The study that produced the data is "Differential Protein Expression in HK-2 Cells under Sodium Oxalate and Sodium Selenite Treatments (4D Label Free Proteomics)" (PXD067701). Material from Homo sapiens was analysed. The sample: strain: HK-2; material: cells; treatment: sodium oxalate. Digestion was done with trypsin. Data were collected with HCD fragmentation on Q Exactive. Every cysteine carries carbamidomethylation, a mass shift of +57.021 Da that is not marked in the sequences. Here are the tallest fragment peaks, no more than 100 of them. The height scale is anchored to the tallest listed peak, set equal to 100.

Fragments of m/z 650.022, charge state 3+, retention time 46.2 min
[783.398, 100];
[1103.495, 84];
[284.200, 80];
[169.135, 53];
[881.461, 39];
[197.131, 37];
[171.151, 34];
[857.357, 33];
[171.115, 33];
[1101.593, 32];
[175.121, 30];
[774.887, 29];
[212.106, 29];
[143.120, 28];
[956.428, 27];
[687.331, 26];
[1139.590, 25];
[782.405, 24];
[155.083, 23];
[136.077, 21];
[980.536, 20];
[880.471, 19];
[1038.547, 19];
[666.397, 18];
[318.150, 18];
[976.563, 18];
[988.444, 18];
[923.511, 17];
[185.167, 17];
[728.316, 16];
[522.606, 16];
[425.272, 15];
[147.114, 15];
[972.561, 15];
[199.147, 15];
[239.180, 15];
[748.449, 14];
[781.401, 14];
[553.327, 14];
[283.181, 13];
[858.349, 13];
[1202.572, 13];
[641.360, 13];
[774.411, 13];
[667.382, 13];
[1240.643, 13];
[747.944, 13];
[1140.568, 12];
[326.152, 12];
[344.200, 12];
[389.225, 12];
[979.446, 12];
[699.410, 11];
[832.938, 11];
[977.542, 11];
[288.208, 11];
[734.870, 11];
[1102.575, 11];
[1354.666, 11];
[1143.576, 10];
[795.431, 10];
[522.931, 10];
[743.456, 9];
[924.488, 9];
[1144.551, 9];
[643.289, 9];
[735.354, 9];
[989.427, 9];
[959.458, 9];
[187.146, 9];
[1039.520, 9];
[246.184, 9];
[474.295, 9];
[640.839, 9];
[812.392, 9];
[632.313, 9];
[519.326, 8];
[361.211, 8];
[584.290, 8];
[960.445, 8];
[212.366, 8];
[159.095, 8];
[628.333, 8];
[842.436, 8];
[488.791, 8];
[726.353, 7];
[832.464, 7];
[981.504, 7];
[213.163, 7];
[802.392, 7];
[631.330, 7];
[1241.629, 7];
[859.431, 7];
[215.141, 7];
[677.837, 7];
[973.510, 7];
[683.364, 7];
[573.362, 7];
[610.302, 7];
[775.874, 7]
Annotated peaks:
- 783.40: y13^2
- 284.20: b3
- 171.12: b2
- 175.12: y1
- 774.89: y13-17^2
- 143.12: a2
- 1139.59: y9
- 880.47: y15-18^2
- 1038.55: y8
- 923.51: y7
- 425.27: y3
- 553.33: y4
- 1240.64: y10
- 326.15: internal-PNN
- 389.23: y6-18^2
- 832.94: y14^2
- 288.21: y2
- 734.87: y12^2
- 1354.67: y11
- 726.35: y12-17^2
- 677.84: y11^2
Match: GLLVPNNTTDQELQHIR (secure)
Modified residues: none | Elemental formula: C83H138N26O28 | Monoisotopic mass: 1947.0174 Da | Protein match: Eukaryotic translation initiation factor 6 (EIF6, P56537) | Location: 69-85 | Precursor neutral mass: 1947.044 Da